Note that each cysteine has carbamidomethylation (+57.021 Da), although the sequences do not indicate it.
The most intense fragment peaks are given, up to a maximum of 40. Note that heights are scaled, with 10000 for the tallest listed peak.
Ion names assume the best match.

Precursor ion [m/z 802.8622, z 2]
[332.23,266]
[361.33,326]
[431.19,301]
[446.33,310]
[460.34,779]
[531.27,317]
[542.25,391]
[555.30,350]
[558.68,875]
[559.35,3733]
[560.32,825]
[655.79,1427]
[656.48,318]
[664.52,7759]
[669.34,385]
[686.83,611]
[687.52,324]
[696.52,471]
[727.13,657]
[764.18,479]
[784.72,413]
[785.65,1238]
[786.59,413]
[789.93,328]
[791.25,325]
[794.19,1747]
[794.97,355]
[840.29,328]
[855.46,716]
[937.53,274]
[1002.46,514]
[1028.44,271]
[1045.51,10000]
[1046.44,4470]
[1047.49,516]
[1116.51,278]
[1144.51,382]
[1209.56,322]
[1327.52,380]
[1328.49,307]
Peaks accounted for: y10^2 = 664.52, precursor-H2O^2 = 794.19, y10-NH3^2 or y10-H2O^2 = 655.79, y8^2 = 558.68, y6 = 855.46, y7 = 1002.46, y5 = 669.34, y10 = 1327.52, y4 = 555.30, y2 = 361.33, y10 13C = 1328.49, y8 = 1116.51
Candidate peptides:
#1 YNPNNFWNGHWR - confident
Chemical formula: C75H93N23O18 | Monoisotopic mass: 1603.7069 Da | Cleavages seen: 7 of 11 | From protein: F-actin-capping protein subunit alpha (CAP1, P28495) | Residues: 153-164 | Taxon: Saccharomyces cerevisiae | Neutral mass: 1603.710 Da

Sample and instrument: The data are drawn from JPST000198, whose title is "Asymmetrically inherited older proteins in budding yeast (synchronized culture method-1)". The sample was obtained from Saccharomyces cerevisiae. Conditions of this sample: material: daughter cells; treatment: alpha-factor synchronization; time: one cell cycle after G1 release; fraction: fraction 22. Protein cleavage by trypsin. The peptides were measured on LTQ Orbitrap. Fragment tolerance: 0.5 m/z.